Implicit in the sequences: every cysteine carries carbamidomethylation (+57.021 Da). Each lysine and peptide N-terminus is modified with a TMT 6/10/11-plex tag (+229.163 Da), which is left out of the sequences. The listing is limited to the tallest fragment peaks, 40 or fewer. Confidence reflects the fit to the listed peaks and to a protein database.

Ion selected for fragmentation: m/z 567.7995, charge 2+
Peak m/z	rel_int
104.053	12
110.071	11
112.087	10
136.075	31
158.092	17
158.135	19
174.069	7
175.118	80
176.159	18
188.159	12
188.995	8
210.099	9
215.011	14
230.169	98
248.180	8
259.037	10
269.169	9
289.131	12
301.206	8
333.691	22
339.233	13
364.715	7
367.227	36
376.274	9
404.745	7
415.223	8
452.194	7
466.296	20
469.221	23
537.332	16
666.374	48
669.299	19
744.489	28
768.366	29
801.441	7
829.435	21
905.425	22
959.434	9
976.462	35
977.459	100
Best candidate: HVAEYMR
Probability: 0.99
Modifications: only the fixed ones
Mass error: -0.9 ppm
Protein: Large ribosomal subunit protein uL18 (NEMVEDRAFT_v1g179973, A7RMX8)
Protein positions: 203-209
Precursor neutral mass: 1133.584 Da
Residues whose order the peaks leave open: none
Annotation: immonium M at 104.05, immonium H at 110.07, immonium R-NH3 at 112.09, immonium Y at 136.08, y1-NH3 at 158.09, y1 at 175.12, cleaved tag at 230.17, y2-NH3 at 289.13, b4^2+ at 333.69, a1 at 339.23, b1 at 367.23, b5^2+ at 415.22, y3-NH3 at 452.19, b2 at 466.30, y3 at 469.22, b3 at 537.33, b4 at 666.37, y5 at 669.30, y6 at 768.37, a5 at 801.44, b5 at 829.44

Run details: The sample material stems from Nematostella vectensis. Proteins were proteolysed with trypsin. These spectra were measured on Q Exactive.